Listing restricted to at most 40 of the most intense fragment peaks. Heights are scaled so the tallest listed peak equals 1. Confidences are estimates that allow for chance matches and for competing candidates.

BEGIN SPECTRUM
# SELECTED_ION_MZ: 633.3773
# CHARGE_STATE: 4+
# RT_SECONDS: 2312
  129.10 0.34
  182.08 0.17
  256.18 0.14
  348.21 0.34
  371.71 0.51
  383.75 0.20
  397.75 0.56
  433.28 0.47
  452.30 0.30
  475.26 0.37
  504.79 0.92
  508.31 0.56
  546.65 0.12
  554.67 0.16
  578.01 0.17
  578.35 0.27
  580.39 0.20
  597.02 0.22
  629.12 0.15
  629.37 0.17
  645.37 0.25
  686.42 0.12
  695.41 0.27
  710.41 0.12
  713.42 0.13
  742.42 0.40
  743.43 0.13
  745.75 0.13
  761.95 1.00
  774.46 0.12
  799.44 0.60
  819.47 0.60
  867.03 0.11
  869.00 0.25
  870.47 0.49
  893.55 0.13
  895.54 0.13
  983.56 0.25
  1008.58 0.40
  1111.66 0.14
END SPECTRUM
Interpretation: RVPVKDVVDPSKVKIAGPGLGSGVR
How sure: confident
Could also be: none
Modifications: none | Monoisotopic mass: 2529.4755 Da | Mass error: +1.8 ppm | Explained intensity: 83% | Backbone bonds with an ion: 14 of 24 | Protein match: Filamin-B (FLNB, O75369) | Residues: 1412-1436 | Neutral mass: 2529.480 Da | Order not fixed by the main ion series: R1-V2, P3-V4, P10-V13, G19-L20, G21-R25
Assigned peaks: 256.18 (b2) | 348.21 (b6^2) | 371.71 (y8^2) | 397.75 (b7^2) | 452.30 (b4) | 475.26 (y5) | 504.79 (b9^2) | 508.31 (y16^3) | 546.65 (y17^3) | 578.01 (b16^3) | 578.35 (b16^3 iso1) | 580.39 (b5) | 597.02 (b17^3) | 629.12 (p-NH3^4) | 629.37 (b18^3) | 645.37 (y7) | 695.41 (b6) | 710.41 (b13^2) | 742.42 (y8) | 761.95 (y16^2) | 774.46 (b14^2) | 799.44 (y9) | 819.47 (y17^2) | 869.00 (y18^2) | 870.47 (y10) | 893.55 (b8) | 983.56 (y11) | 1008.58 (b9) | 1111.66 (y12)

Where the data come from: Material from Homo sapiens was analysed. Method used for fragmentation: HCD.